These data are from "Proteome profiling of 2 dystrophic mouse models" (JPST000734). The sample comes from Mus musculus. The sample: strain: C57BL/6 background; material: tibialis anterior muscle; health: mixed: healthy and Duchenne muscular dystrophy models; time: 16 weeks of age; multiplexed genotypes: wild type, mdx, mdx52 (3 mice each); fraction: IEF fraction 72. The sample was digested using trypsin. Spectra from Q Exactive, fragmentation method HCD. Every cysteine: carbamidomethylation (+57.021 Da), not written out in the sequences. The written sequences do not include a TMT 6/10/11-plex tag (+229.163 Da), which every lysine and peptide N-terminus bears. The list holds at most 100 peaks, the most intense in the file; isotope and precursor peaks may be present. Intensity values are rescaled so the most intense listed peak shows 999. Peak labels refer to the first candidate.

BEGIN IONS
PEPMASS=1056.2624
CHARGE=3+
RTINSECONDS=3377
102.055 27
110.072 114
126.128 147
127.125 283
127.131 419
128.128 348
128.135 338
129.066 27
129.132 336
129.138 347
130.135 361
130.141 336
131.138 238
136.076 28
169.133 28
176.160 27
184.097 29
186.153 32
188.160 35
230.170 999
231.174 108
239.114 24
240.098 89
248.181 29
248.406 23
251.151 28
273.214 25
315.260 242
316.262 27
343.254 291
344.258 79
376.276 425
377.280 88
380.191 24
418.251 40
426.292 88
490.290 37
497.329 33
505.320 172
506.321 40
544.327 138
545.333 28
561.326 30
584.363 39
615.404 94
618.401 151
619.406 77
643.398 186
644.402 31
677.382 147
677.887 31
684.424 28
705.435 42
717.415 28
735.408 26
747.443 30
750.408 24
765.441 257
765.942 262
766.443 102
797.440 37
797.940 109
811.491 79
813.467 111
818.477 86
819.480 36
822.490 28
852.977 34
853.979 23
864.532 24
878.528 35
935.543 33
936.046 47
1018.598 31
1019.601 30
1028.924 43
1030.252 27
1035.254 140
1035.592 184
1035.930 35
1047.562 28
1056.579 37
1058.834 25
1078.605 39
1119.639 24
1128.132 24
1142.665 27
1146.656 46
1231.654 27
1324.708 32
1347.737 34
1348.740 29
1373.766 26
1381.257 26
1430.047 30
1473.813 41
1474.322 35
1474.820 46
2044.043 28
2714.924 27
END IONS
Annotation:
- 376.276: y1
- 505.320: y2
- 618.401: y3
- 747.443: y4
- 818.477: y5
- 1018.598: y7
- 1119.639: y8
- 1347.737: y10
- 343.254: b1
- 490.290: b2
- 561.326: b3
- 797.440: b10++
- 426.292: b2-CH4SO
- 497.329: b3-CH4SO
- 584.363: b4-CH4SO
- 813.467: b6-CH4SO
- 315.260: a1
- 717.415: internal PFKD
- 102.055: E immonium
- 230.170: cleaved tag
- 126.128: tag reporter
- 127.125: tag reporter
- 127.131: tag reporter
- 128.128: tag reporter
- 128.135: tag reporter
- 129.132: tag reporter
- 129.138: tag reporter
- 130.135: tag reporter
- 130.141: tag reporter
- 131.138: tag reporter
- 231.174: cleaved tag M+1
- 316.262: a1 M+1
- 344.258: b1 M+1
- 377.280: y1 M+1
- 506.321: y2 M+1
- 619.406: y3 M+1
- 819.480: y5 M+1
- 1019.601: y7 M+1
- 1348.740: y10 M+1
Interpretation: LM(+15.99)ASTQPFKDIINNTSLAELEK
Confidence: 99%
Molecular formula: C132[13C]12H239N30[15N]3O43S; Explained intensity: 66%